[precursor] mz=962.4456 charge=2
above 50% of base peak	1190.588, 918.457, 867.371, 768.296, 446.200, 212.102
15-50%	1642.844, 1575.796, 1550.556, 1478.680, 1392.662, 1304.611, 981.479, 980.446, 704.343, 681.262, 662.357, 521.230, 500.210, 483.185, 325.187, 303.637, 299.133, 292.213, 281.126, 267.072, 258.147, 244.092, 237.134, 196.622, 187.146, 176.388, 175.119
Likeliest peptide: FSPNSSNPIIVSC[Carbamidomethyl]GW[Oxidation]DK - 0.70; other - 0.30
Neutral mass: 1922.877 Da
Identified fragments:
- 521.230: y4
- 681.262: y5
- 768.296: y6
- 867.371: y7
- 980.446: y8
- 1190.588: y10
- 1304.611: y11
- 1478.680: y13
- 446.200: b4
- 299.133: int. SPN
- 325.187: int. NPI
- 500.210: int. PNSSN

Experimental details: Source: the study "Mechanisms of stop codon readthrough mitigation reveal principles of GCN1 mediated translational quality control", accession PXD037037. The study's record names Caenorhabditis elegans and Homo sapiens. The peptides come from proteins digested with trypsin. Instrument: Q Exactive HF; fragmentation: HCD.